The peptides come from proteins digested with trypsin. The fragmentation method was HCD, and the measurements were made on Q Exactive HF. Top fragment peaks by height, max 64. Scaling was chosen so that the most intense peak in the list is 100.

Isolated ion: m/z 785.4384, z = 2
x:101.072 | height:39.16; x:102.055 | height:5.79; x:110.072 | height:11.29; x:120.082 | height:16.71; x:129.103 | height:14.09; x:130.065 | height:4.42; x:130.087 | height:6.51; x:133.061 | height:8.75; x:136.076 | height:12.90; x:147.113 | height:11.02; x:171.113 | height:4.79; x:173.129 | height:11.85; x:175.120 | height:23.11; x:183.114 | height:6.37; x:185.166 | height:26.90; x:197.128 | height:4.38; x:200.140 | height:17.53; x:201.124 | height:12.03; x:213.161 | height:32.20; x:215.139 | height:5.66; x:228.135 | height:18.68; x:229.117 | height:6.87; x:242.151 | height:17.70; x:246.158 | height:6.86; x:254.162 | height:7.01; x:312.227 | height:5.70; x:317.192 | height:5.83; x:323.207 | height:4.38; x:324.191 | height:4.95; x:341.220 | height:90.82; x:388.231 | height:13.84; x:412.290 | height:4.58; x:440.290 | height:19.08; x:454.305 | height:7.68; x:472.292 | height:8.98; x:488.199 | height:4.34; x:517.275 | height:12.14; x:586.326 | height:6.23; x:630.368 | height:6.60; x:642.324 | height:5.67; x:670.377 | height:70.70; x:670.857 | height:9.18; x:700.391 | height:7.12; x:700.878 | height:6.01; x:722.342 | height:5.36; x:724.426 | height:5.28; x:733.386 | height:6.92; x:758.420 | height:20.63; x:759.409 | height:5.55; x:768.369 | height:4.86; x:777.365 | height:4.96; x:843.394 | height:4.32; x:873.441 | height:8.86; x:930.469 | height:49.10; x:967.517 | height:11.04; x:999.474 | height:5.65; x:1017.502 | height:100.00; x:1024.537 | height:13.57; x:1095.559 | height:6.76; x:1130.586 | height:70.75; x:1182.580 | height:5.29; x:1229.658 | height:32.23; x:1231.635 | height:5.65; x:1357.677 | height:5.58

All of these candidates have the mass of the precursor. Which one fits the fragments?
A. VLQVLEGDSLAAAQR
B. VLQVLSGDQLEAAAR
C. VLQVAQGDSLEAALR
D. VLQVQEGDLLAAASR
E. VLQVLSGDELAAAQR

Answer: B, VLQVLSGDQLEAAAR. Matched fragment ions of the b and y series: 7 for A, 14 for B, 6 for C, 6 for D and 10 for E.

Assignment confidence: almost certain, 99%
Identified fragments: {"101.072": "imm(Q)", "102.055": "imm(E)", "173.129": "int(LS-CO)", "175.120": "y1", "183.114": "int(LS-H2O)", "185.166": "a2", "200.140": "int(QV-CO)", "201.124": "int(LS)", "213.161": "b2", "228.135": "int(QV)", "242.151": "int(LQ)", "246.158": "y2", "317.192": "y3", "323.207": "b3-H2O", "324.191": "b3-NH3", "341.220": "b3", "388.231": "y4", "440.290": "b4", "454.305": "int(LQVL)", "517.275": "y5", "758.420": "y7", "873.441": "y8", "930.469": "y9", "1017.502": "y10", "1130.586": "y11", "1229.658": "y12"}